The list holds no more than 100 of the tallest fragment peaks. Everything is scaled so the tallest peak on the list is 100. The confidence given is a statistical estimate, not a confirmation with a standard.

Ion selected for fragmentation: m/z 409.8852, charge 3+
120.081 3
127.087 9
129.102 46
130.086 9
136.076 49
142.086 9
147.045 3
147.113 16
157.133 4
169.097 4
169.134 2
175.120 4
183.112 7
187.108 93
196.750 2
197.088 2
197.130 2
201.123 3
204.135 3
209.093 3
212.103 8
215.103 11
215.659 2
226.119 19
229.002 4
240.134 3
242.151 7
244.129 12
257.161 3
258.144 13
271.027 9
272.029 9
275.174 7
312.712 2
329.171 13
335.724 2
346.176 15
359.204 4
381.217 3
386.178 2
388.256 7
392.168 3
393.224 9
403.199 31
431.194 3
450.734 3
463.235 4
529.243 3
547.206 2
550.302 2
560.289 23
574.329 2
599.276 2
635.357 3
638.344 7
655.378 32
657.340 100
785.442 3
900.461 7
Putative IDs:
#1 DVIDKPPC[Carbamidomethyl]VGK (prob. 99%)
Chemical formula: C53H90N14O17S | Theoretical neutral mass: 1226.6329 Da | Bonds covered: 8 of 10 | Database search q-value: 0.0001 | Organism: Trichoplusia ni | Precursor neutral mass: 1226.634 Da | Order taken from the database: D1-V2, C8-V9
Labelled peaks: y1-H2O+ = 129.102; y1-NH3+ = 130.086; y1+ = 147.113; a2+ = 187.108; y2+ = 204.135; b2+ = 215.103; int(DK) = 244.129; y6++ = 329.171; y7++ = 393.224; y8++ = 450.734; y4+ = 463.235; y5+ = 560.289; y6+ = 657.340; y7+ = 785.442; y8+ = 900.461

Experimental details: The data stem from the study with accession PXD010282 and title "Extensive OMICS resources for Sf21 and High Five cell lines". Species listed for the study: Spodoptera frugiperda and Trichoplusia ni. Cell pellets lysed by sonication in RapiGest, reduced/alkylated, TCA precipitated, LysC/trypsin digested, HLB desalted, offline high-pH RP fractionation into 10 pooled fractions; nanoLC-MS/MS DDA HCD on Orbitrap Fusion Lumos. The sample: strain: High Five; material: cells; extract: tryptic peptides, high pH reversed-phase prefractionated; method: MaxQuant Andromeda peak list, HCD FTMS. The proteins underwent trypsin digestion. Peaks come from MaxQuant's processed lists, in which most multiply charged fragments are given as 1+.